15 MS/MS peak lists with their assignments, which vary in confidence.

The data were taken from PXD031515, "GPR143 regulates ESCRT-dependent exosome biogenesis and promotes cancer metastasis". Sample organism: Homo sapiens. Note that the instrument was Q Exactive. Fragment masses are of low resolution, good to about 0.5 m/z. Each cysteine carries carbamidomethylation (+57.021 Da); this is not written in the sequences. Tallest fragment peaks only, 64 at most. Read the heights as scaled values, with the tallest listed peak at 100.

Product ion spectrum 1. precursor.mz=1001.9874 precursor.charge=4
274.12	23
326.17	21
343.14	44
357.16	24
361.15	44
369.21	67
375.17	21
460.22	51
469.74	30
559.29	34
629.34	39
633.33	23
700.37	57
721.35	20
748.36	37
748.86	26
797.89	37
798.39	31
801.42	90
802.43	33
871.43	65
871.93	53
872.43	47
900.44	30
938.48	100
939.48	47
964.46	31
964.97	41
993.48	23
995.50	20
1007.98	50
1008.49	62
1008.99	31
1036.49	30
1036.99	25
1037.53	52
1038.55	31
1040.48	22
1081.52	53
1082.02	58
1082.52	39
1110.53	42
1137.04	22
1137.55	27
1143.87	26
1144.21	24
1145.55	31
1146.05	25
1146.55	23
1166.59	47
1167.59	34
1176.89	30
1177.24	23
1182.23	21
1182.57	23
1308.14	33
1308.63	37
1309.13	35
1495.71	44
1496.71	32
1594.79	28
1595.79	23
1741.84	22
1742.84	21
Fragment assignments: nothing assigned
Interpretation: unidentified

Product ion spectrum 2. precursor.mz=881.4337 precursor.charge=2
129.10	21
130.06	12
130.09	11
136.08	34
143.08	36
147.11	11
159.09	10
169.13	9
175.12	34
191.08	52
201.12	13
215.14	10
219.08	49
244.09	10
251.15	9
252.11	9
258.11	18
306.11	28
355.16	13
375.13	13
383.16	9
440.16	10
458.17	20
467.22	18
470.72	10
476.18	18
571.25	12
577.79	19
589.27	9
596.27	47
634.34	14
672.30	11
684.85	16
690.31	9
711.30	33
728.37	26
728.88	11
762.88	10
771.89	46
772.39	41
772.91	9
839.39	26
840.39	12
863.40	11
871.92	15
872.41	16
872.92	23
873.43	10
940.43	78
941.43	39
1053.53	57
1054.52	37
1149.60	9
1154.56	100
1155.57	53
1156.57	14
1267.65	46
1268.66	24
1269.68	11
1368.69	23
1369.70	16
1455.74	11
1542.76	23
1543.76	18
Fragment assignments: nothing assigned
Interpretation: not identified

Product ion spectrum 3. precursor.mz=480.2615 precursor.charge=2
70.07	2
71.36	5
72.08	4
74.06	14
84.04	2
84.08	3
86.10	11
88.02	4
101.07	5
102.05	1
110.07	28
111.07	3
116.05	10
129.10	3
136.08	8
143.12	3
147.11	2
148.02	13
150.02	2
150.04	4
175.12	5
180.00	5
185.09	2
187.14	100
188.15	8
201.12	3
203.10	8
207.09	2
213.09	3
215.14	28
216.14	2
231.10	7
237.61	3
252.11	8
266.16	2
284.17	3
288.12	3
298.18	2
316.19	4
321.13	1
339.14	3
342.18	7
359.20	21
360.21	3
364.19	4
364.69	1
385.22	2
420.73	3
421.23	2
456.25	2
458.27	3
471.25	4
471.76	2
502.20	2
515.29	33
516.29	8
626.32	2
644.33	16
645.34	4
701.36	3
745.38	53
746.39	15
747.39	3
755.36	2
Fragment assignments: nothing assigned
Interpretation: not identified

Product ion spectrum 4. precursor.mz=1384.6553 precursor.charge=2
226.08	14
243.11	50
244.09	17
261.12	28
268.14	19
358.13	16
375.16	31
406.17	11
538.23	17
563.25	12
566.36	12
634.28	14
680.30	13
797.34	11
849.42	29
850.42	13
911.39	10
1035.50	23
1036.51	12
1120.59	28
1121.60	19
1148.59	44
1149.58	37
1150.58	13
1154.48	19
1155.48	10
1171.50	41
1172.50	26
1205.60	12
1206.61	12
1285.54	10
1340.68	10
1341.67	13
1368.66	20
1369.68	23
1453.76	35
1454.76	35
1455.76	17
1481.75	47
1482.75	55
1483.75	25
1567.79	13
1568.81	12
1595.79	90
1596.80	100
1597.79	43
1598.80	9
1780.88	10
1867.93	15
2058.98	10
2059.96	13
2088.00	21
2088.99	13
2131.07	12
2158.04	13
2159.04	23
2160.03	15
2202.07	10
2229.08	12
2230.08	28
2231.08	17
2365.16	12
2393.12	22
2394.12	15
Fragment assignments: nothing assigned
Interpretation: unassigned

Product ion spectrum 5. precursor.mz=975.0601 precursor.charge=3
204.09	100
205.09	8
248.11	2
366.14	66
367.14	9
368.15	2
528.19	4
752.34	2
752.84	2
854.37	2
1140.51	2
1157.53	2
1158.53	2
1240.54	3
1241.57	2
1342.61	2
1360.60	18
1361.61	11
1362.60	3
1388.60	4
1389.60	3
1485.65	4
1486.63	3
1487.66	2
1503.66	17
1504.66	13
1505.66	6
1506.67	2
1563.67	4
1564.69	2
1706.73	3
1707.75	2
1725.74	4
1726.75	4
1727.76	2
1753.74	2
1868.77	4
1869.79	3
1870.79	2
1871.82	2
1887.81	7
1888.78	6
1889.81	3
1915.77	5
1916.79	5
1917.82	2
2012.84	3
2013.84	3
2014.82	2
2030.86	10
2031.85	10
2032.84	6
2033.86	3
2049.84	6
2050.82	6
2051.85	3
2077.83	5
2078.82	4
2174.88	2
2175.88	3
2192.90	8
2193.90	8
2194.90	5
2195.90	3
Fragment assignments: nothing assigned
Interpretation: not identified

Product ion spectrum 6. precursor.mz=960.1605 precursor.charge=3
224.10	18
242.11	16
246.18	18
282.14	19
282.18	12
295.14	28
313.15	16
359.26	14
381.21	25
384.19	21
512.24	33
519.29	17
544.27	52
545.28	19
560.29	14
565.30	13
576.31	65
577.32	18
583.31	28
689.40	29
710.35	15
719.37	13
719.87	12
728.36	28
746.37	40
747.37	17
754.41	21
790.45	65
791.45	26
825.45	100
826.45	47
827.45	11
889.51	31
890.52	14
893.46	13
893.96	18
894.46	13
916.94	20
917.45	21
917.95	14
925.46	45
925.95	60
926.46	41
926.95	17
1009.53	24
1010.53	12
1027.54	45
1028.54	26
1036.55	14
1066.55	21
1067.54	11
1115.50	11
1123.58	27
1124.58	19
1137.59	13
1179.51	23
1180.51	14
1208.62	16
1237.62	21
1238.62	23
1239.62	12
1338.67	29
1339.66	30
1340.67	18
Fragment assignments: nothing assigned
Interpretation: no confident match

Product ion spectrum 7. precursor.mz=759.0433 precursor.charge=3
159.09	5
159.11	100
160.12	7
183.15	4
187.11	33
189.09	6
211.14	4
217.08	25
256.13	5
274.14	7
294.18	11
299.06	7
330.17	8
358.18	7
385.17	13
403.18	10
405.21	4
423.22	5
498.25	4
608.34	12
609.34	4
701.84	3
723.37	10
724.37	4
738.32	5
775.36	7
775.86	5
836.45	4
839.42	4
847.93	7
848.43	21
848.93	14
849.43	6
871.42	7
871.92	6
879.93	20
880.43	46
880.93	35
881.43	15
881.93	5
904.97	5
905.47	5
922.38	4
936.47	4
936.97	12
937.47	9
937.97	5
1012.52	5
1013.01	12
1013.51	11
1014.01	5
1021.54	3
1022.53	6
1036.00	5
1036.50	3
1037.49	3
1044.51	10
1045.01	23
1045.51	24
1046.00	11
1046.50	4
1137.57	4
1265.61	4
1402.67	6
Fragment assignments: nothing assigned
Interpretation: none found

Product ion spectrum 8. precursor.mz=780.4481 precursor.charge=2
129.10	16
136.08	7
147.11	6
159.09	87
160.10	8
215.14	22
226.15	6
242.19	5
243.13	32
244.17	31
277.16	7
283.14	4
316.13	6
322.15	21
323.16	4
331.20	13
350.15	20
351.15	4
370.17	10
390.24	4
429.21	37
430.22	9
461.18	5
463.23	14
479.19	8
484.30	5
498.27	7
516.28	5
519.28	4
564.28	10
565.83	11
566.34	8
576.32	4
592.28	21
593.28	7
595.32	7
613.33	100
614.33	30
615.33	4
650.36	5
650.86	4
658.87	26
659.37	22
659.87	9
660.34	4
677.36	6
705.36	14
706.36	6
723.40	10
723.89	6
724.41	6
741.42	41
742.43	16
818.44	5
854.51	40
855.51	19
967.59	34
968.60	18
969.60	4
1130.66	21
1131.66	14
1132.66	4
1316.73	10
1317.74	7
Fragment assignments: 129.10 [y1-H2O], 147.11 [y1], 215.14 [a2], 226.15 [b2-NH3], 242.19 [y2-H2O], 243.13 [b2], 658.87 [y11²⁺], 723.40 [y12²⁺], 1316.73 [y11], 1317.74 [y11+i]
Interpretation: [Acetyl]-AEKNELKLSLMLK selected as M+1 (confidence 0.95)

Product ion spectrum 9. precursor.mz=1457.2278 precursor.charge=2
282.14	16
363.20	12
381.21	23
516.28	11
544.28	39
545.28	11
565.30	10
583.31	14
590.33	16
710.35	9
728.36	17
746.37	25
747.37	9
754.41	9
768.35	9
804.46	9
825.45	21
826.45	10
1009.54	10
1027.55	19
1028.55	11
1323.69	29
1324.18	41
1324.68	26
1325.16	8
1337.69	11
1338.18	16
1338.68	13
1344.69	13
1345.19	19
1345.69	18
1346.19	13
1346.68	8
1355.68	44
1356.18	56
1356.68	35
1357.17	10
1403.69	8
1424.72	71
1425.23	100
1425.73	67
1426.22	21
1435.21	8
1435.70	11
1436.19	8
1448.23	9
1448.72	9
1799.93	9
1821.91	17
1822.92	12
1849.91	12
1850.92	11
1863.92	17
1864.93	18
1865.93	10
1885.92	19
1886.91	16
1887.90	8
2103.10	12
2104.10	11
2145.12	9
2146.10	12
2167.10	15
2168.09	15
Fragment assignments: nothing assigned
Interpretation: unassigned

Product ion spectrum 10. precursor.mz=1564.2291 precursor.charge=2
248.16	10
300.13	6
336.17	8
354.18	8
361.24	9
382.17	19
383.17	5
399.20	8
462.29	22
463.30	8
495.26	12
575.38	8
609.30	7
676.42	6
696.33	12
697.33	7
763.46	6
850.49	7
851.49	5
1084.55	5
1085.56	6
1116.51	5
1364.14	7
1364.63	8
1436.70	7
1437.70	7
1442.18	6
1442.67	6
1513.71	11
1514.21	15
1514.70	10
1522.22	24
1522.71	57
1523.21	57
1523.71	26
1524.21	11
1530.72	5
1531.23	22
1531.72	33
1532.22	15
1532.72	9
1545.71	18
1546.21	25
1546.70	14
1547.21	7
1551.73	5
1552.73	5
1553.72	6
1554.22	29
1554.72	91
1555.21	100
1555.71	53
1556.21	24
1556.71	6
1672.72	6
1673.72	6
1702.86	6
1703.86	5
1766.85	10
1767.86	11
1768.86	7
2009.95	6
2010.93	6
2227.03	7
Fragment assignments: nothing assigned
Interpretation: not identified

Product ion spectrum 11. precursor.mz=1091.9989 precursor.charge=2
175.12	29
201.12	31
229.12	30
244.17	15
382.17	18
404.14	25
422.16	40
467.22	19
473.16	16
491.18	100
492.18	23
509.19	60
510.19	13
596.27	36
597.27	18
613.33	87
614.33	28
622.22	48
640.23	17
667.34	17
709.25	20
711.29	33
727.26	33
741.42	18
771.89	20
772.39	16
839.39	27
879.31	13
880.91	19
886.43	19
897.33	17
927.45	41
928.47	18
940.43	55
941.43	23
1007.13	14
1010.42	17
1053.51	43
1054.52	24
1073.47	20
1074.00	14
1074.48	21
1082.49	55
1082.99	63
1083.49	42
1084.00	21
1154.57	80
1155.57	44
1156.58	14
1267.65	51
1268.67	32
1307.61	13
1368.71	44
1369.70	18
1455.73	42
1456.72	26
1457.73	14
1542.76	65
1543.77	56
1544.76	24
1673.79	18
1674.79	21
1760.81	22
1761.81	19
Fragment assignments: nothing assigned
Interpretation: none found

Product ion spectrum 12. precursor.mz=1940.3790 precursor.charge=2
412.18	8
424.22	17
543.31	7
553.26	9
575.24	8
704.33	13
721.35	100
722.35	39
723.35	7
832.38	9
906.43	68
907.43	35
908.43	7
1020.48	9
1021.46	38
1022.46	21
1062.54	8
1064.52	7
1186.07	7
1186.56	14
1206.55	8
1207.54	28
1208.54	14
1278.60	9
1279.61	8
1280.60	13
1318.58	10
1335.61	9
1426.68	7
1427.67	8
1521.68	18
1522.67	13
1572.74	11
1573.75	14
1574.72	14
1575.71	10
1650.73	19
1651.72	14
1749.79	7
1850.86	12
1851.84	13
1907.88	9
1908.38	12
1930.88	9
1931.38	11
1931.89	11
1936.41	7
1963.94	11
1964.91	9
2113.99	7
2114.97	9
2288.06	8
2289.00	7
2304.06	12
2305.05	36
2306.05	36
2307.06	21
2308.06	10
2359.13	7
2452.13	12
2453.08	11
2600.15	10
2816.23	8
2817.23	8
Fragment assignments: nothing assigned
Interpretation: unidentified

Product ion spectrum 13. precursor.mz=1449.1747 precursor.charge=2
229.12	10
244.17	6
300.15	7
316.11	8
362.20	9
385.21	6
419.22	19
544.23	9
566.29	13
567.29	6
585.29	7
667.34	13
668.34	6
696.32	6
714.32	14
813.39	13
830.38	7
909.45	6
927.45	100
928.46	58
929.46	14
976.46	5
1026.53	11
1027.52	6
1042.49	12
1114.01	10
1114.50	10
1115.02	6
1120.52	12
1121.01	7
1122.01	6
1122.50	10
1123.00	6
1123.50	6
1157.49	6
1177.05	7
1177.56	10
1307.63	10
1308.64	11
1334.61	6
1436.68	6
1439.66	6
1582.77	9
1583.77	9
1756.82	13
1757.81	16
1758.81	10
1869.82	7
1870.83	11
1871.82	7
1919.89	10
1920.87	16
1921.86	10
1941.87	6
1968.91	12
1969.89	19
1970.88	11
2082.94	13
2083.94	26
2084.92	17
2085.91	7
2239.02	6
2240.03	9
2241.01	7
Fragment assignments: nothing assigned
Interpretation: unidentified

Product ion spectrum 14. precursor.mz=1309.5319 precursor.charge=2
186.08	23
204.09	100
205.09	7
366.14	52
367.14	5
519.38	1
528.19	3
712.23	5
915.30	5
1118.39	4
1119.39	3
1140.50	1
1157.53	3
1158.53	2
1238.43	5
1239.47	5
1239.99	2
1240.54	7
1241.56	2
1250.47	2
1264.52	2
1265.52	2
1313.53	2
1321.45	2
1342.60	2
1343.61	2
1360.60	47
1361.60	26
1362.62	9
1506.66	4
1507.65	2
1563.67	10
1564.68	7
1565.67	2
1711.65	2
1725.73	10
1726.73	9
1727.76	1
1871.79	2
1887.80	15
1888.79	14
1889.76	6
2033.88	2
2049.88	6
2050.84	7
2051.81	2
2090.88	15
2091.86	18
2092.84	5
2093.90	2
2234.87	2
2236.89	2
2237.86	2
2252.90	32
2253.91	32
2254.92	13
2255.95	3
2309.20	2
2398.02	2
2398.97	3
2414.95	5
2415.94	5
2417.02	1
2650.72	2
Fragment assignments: nothing assigned
Interpretation: unidentified

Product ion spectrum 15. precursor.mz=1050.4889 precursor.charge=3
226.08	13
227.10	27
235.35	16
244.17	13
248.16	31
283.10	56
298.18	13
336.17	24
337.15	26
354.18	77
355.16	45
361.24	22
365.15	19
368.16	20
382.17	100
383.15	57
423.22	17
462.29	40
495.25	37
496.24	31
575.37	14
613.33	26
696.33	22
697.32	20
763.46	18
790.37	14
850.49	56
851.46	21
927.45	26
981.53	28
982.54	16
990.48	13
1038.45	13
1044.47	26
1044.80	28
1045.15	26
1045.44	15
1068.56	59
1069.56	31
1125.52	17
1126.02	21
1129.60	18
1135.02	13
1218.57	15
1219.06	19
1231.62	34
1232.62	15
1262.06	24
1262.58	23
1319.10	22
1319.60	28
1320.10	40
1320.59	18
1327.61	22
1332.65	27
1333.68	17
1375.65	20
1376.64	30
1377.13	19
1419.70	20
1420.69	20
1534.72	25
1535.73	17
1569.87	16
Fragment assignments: nothing assigned
Interpretation: unassigned